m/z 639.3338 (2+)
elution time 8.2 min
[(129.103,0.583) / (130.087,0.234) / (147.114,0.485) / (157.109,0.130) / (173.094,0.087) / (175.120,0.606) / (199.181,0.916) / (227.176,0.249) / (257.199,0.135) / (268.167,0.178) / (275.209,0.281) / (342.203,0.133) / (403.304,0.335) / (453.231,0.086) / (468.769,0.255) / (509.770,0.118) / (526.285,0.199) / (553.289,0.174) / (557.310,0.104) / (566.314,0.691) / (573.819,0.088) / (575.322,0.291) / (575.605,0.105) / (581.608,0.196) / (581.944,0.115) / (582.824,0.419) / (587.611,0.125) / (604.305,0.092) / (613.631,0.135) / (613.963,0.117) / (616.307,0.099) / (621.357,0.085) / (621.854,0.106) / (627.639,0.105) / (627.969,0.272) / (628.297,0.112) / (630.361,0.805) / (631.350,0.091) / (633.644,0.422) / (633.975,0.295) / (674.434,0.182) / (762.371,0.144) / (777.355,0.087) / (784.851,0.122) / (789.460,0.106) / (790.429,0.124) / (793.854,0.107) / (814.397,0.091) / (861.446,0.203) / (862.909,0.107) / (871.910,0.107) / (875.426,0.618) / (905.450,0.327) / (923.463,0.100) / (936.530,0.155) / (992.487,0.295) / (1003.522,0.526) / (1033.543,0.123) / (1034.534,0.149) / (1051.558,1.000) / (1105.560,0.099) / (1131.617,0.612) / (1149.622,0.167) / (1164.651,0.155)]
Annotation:
129.103,y1-18
147.114,y1
992.487,y8
130.087,y1-17
861.446,y7
268.167,b3-18
553.289,y9(2+)
762.371,y6
616.307,y5-17
173.094,b2
Rank 1: ATIMVERDSQK (90%)
Formula: C52H92N16O19S
Share of listed intensity explained: 16%
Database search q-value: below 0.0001
Precursor neutral mass: 1276.653 Da
Likely interfering peptide: IIDFDRDKKK, 2+, precursor 639.37. Ions: b2 227.176, y2 275.209, b3 342.203, y3 403.304, y5 674.434, y6 789.460, b7 875.426, y7 936.530, b8 1003.522, y8 1051.558, b9 1131.617

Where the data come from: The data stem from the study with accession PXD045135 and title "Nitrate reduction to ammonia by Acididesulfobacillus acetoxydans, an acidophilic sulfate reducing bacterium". Organism of origin: Acididesulfobacillus acetoxydans. Conditions of this sample: strain: DSM 29876; material: cells; medium: anoxic basal medium with glycerol and yeast extract; time: mid-exponential phase; treatment: nitrate as electron acceptor (20 mM nitrate). Proteins were proteolysed with trypsin. The spectra come from Orbitrap Exploris 480, and fragmentation was by HCD.